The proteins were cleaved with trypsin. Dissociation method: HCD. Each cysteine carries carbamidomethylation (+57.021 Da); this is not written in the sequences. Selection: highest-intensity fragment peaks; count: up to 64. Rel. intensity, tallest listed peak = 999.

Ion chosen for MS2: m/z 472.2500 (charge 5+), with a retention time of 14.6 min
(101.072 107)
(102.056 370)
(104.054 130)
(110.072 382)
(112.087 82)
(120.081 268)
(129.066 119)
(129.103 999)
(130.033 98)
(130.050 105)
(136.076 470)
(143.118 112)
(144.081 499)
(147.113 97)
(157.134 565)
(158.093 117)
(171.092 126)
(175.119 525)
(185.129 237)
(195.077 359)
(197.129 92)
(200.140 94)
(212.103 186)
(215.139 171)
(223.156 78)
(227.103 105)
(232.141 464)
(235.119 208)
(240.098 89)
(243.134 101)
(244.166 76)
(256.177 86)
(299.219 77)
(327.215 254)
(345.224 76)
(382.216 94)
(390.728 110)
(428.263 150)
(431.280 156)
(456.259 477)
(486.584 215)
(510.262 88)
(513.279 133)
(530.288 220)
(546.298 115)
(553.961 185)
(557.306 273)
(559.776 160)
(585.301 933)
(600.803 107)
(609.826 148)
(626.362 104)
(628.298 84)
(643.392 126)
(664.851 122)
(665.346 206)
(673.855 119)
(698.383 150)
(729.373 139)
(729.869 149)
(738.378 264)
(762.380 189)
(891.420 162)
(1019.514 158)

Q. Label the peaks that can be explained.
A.
imm Q 101.072
imm E 102.056
imm R-NH3 112.087
y1-NH3 158.093
y1 175.119
b2 256.177
a3 299.219
b3 327.215
a4 428.263
y3 431.280
b4 456.259
y8^2 510.262
y13^3 530.288
y4 546.298
y14^3 553.961
a5 557.306
b5 585.301
y10^2 609.826
y11-H2O^2 664.851
y11-NH3^2 665.346
y11^2 673.855
b6 698.383
y12-H2O^2 729.373
y12-NH3^2 729.869
y12^2 738.378
y6 762.380
y7 891.420
y8 1019.514

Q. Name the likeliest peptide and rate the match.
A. RVAEELALEQAKKESEDQKR
Confidence: strong, 90%

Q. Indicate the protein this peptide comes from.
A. MICOS complex subunit MIC19 (CHCHD3, Q9NX63), residues 65 to 84.

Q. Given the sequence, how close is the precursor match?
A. Since the calculated m/z is 472.2542, the error works out to -8.9 ppm.

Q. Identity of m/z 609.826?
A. The ion observed at m/z 609.826 is y10^2. It represents the last 10 residues (AKKESEDQKR), charge 2+.